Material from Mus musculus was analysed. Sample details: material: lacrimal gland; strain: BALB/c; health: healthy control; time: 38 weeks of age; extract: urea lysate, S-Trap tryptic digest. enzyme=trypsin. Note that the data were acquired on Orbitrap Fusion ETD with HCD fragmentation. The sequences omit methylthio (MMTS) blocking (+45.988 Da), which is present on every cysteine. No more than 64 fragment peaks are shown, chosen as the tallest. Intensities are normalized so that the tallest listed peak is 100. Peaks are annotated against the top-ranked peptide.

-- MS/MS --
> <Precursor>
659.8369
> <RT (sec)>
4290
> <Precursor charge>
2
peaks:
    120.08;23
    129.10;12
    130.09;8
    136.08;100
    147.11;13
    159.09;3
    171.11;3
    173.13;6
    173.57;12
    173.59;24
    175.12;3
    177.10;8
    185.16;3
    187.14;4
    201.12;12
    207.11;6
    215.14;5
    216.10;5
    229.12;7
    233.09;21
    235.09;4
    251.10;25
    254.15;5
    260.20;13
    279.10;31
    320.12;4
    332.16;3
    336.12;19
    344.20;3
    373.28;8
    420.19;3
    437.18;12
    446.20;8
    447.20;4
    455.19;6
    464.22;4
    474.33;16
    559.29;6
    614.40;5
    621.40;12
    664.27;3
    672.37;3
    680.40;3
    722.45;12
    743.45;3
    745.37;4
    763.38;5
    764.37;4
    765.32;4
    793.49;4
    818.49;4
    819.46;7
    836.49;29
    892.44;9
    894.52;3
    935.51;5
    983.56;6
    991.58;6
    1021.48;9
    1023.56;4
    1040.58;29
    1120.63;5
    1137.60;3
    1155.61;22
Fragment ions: 136.08 (imm(Y)) | 279.10 (b2) | 836.49 (y7) | 1040.58 (y9) | 251.10 (a2) | 120.08 (imm(F)) | 1155.61 (y10) | 336.12 (b3) | 474.33 (y4) | 260.20 (y2) | 147.11 (y1) | 621.40 (y5) | 722.45 (y6) | 129.10 (y1-H2O) | 130.09 (y1-NH3) | 373.28 (y3) | 819.46 (y7-NH3) | 983.56 (y8) | 216.10 (int(NT)) | 215.14 (int(TI)) | 187.14 (int(TI-CO)) | 1023.56 (y9-NH3) | 464.22 (int(NTFT)) | 320.12 (int(DGF)) | 1137.60 (y10-H2O) | 420.19 (int(GFNT))
Assignment: YDGFNTFTILK (99%)
Formula: C63H91N13O18
Theoretical neutral mass: 1317.6605 Da
Explained intensity: 64%
Bonds covered: 10 of 10
Cleavage: one end was not made by the enzyme
Order not shown by the fragments: none